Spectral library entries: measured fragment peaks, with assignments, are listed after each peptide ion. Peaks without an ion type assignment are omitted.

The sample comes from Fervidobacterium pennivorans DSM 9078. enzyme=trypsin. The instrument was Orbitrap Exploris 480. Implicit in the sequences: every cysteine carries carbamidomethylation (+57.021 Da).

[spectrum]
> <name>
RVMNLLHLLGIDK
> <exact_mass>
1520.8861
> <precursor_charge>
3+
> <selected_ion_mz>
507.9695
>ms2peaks
mz=120.081 | rel=93 | annotation=b2-17^2
mz=129.103 | rel=100 | annotation=y1-18
mz=130.086 | rel=32 | annotation=y1-17
mz=147.113 | rel=48 | annotation=y1
mz=262.142 | rel=23 | annotation=y2
mz=432.246 | rel=22 | annotation=y4
mz=432.747 | rel=60 | annotation=b7^2
mz=501.255 | rel=34 | annotation=b4
mz=545.328 | rel=23 | annotation=y5
mz=574.339 | rel=21 | annotation=b10^2
mz=614.344 | rel=29 | annotation=b5
mz=658.403 | rel=23 | annotation=y6
mz=727.427 | rel=70 | annotation=b6
mz=795.464 | rel=18 | annotation=y7
Confidence in the match: 99%

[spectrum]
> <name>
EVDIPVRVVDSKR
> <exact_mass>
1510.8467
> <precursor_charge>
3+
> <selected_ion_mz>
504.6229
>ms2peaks
mz=175.119 | rel=23 | annotation=y1
mz=201.123 | rel=31 | annotation=a2
mz=211.108 | rel=9 | annotation=b2-18
mz=229.118 | rel=3 | annotation=b2
mz=326.134 | rel=8 | annotation=b3-18
mz=390.245 | rel=18 | annotation=y3
mz=479.792 | rel=5 | annotation=y8^2
mz=519.808 | rel=9 | annotation=y9-17^2
mz=528.319 | rel=100 | annotation=y9^2
mz=584.861 | rel=19 | annotation=y10^2
mz=642.374 | rel=36 | annotation=y11^2
mz=666.395 | rel=8 | annotation=int(PVRVVD)
mz=703.413 | rel=3 | annotation=y6
Confidence in the match: 99%

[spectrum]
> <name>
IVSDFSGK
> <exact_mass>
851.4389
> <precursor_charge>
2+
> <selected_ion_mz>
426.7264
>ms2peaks
mz=120.081 | rel=36 | annotation=immonium F
mz=129.102 | rel=63 | annotation=y1-18
mz=130.086 | rel=16 | annotation=y1-17
mz=147.113 | rel=29 | annotation=y1
mz=185.165 | rel=100 | annotation=a2
mz=186.123 | rel=7 | annotation=y2-18
mz=203.066 | rel=5 | annotation=int(SD)
mz=204.134 | rel=30 | annotation=y2
mz=213.160 | rel=21 | annotation=b2
mz=291.166 | rel=38 | annotation=y3
mz=350.136 | rel=9 | annotation=int(SDF)
mz=438.235 | rel=30 | annotation=y4
mz=553.259 | rel=8 | annotation=y5
mz=622.284 | rel=5 | annotation=y6-18
mz=640.293 | rel=85 | annotation=y6
mz=739.361 | rel=35 | annotation=y7
Confidence in the match: 99%

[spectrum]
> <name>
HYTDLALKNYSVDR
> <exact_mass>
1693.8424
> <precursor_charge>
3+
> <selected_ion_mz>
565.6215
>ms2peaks
mz=136.075 | rel=25 | annotation=immonium Y
mz=175.119 | rel=48 | annotation=y1
mz=273.136 | rel=26 | annotation=a2
mz=301.129 | rel=40 | annotation=b2
mz=476.246 | rel=27 | annotation=y4
mz=517.201 | rel=19 | annotation=b4
mz=630.285 | rel=24 | annotation=b5
mz=639.309 | rel=37 | annotation=y5
mz=701.324 | rel=52 | annotation=b6
mz=753.351 | rel=100 | annotation=y6
mz=814.409 | rel=21 | annotation=b7
mz=881.445 | rel=34 | annotation=y7
Confidence in the match: 99%